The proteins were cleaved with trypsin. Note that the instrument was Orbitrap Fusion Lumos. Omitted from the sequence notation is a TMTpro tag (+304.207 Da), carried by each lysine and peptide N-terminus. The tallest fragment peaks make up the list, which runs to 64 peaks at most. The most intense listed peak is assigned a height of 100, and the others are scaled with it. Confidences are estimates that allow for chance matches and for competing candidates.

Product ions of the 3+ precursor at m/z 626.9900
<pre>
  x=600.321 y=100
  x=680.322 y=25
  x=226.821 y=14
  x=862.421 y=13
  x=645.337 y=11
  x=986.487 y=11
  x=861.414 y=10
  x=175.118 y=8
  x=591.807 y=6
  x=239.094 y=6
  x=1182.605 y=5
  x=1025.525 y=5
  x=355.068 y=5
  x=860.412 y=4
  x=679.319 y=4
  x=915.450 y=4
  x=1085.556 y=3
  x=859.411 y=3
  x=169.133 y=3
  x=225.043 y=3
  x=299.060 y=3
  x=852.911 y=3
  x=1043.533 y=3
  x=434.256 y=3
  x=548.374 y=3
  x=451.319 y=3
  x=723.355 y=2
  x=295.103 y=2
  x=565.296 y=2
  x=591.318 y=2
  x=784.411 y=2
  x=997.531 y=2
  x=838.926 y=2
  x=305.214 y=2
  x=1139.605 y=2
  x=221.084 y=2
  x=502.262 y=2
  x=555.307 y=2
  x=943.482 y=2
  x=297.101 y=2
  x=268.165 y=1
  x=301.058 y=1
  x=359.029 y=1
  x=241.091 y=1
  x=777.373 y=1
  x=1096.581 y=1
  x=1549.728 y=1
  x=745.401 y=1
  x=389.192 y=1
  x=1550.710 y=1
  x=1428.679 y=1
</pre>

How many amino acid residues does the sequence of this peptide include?
13 residues.

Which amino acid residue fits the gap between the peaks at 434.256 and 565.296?
Observed 131.040, residue mass 131.040, matched to methionine (M).

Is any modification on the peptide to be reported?
Nope.

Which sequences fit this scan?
{"EMDPVAMRPMLER": 0.99}

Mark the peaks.
175.12 (y1), 268.17 (PVA internal), 305.21 (intact tag), 434.26 (b1), 502.26 (y8 2+), 555.31 (PVAMR internal), 565.30 (b2), 591.32 (y10-H2O 2+), 591.81 (y10-NH3 2+), 600.32 (y10 2+), 645.34 (y5), 680.32 (b3), 723.36 (y12 2+), 777.37 (b4), 784.41 (y6-NH3), 915.45 (y7-NH3), 986.49 (y8-NH3), 1085.56 (y9-NH3), 1182.61 (y10-NH3), 1428.68 (y12-NH3)

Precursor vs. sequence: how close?
Theoretical m/z = 626.9902, thus error = -0.2 ppm.

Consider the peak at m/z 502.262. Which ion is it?
That peak, m/z 502.262, is y8 2+: the last 8 residues (AMRPMLER), charge 2+.